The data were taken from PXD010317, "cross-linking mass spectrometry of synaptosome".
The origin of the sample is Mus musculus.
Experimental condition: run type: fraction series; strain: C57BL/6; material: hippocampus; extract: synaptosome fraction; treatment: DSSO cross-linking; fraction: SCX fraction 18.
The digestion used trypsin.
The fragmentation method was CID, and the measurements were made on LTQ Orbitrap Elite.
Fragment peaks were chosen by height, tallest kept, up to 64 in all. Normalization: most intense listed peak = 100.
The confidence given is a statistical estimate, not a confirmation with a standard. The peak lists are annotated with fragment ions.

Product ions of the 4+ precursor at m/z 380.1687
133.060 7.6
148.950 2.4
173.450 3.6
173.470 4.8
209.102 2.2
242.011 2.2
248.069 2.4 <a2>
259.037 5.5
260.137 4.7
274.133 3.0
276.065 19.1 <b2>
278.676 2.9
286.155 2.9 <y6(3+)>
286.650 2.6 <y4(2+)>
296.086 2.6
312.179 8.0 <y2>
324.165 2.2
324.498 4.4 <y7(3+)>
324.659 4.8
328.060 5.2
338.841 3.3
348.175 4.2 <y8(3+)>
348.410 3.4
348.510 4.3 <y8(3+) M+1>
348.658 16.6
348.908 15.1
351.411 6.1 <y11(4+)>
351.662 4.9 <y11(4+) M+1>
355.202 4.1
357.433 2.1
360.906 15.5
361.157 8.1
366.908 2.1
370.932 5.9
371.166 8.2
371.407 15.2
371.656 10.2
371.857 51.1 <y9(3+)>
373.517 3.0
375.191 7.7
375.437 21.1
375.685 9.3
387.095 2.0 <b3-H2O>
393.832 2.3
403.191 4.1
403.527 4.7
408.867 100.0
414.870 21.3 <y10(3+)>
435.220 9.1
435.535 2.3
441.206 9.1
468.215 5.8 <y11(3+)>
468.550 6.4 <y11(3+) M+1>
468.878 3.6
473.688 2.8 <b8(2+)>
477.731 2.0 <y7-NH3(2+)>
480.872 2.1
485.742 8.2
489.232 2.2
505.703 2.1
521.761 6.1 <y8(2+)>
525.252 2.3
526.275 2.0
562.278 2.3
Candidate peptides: {"DC[Carbamidomethyl]EAADRQPYHR": "99%"}
Modifications: carbamidomethylation on C2
Chemical formula: C61H92N22O22S
Theoretical neutral mass: 1516.6477 Da
Explained intensity: 30%
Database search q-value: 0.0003
Observed mass: 1516.646 Da
Order taken from the database: R7-Q8, P9-Y10, H11-R12